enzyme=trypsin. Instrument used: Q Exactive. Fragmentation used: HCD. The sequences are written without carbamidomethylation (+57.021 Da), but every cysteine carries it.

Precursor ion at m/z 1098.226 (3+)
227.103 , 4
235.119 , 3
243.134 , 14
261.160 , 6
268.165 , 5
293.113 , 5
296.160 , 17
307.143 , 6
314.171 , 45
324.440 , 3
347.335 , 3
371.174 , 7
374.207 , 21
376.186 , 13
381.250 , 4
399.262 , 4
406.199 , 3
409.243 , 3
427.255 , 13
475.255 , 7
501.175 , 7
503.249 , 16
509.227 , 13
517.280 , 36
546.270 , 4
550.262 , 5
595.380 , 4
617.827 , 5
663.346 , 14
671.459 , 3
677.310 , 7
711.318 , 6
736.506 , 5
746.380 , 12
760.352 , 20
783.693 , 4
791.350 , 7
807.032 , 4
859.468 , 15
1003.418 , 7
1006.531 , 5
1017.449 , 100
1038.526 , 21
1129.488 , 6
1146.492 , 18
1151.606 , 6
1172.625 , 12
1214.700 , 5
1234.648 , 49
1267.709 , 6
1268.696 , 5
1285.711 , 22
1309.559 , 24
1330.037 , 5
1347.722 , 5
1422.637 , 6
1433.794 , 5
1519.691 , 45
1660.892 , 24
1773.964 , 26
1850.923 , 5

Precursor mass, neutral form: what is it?
A neutral mass of 3291.656 Da follows from (m/z − 1.00728) × 3.

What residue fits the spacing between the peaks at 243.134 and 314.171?
Spacing 71.037 -> alanine (A), residue mass 71.037.

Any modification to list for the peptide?
Modifications to report: none.

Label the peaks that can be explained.
307.143 y2 +CK, 517.280 y4 +PL, 677.310 y5 +C, 791.350 y6 +N, 1017.449 y8 +PE, 509.227 y8^2, 1146.492 y9 +E, 1309.559 y10 +Y, 1422.637 y11 +L, 1519.691 y12 +P, 760.352 y12^2, 243.134 b2 +EI, 314.171 b3 +A, 427.255 b4 +L, 1172.625 b11, 1285.711 b12 +I, 1660.892 b15 +FLD, 1773.964 b16 +L, 296.160 b3-H2O, 409.243 b4-H2O, 1267.709 b12-H2O, 399.262 a4, 227.103 int. EP, 235.119 int. PH, 261.160 int. IF, 293.113 int. YE, 371.174 int. CPL, 374.207 int. PLY, 376.186 int. FLD, 381.250 int. ALPV, 406.199 int. LYE, 501.175 int. PENC, 503.249 int. PLYE, 546.270 int. PVPHD, 550.262 int. PHDSL, 663.346 int. PHDSLI

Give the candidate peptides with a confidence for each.
  EIALPVPHDSLIFLDLPLYEPENCPLCK: very high

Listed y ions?
y2, y4, y5, y6, y8, y9, y10, y11 and y12.